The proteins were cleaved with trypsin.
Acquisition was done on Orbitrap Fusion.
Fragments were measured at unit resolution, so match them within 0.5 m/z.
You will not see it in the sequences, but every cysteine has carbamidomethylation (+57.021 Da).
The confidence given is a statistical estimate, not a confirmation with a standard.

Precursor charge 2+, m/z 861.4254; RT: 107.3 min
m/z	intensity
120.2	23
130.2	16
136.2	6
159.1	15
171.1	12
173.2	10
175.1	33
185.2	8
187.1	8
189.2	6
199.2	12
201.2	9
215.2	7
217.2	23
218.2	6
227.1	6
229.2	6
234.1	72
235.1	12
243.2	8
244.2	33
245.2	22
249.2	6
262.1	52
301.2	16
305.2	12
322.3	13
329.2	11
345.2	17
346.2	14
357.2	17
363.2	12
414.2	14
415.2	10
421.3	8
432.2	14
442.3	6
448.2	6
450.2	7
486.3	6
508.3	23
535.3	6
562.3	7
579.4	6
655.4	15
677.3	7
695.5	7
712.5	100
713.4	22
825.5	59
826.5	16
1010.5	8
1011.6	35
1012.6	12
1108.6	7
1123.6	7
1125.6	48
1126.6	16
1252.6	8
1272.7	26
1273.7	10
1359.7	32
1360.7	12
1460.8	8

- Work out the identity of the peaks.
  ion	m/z
y(1) +R	175.1
y(2) +F	322.3
y(3) +V	421.3
y(4) +S	508.3
y(5) +F	655.4
y(6) +G	712.5
y(7) +I	825.5
y(8) +W	1011.6
y(9) +N	1125.6
y(10) +F	1272.7
y(11) +S	1359.7
y(12) +T	1460.8
b(2) +NF	262.1
b(3) +T	363.2
b(4) +S	450.2
b(8)	1010.5
y(2)-NH3	305.2
y(6)-NH3	695.5
y(9)-NH3	1108.6
b(2)-H2O	244.2
b(3)-H2O	345.2
b(4)-H2O	432.2
b(5)-H2O	579.4
a(2)	234.1
F immonium	120.2
W immonium	159.1
y(6) isotope	713.4
y(7) isotope	826.5
y(8) isotope	1012.6
y(9) isotope	1126.6
y(10) isotope	1273.7
y(11) isotope	1360.7

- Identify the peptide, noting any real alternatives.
  #1 NFTSFNWIGFSVFR [99%]

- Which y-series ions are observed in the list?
  y1, y2, y3, y4, y5, y6, y7, y8, y9, y10, y11 and y12.

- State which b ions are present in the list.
  b2, b3, b4 and b8.